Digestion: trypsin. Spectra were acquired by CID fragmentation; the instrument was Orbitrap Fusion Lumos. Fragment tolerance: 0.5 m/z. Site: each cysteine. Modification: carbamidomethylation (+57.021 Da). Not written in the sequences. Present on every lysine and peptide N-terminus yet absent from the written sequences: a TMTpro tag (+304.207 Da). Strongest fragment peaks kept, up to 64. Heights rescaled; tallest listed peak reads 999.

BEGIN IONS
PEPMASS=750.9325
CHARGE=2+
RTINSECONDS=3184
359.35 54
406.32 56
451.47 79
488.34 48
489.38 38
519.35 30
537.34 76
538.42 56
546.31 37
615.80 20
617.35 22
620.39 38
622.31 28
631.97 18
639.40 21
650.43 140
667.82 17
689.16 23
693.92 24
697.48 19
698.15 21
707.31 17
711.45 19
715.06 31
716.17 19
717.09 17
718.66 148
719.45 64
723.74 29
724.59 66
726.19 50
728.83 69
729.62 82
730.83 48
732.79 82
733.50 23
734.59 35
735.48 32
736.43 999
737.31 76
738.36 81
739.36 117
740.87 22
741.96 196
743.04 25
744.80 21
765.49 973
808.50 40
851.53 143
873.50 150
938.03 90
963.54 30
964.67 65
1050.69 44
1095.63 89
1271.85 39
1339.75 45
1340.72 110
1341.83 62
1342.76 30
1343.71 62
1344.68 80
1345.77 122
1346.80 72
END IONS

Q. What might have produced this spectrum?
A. TMIDPTSK
Estimated confidence: secure, 99%

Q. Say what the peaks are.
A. 406.32 b(1) | 451.47 y(1) | 519.35 b(2)-H2O | 537.34 b(2) | 538.42 y(2) | 639.40 y(3) | 650.43 b(3) | 736.43 y(4) | 737.31 y(4) iso1 | 741.96 p-H2O++ | 765.49 b(4) | 851.53 y(5) | 963.54 b(6) | 964.67 y(6) | 1050.69 b(7) | 1095.63 y(7)

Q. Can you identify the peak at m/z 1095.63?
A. At m/z 1095.63: y(7), corresponding to the last 7 residues (MIDPTSK), charge 1+.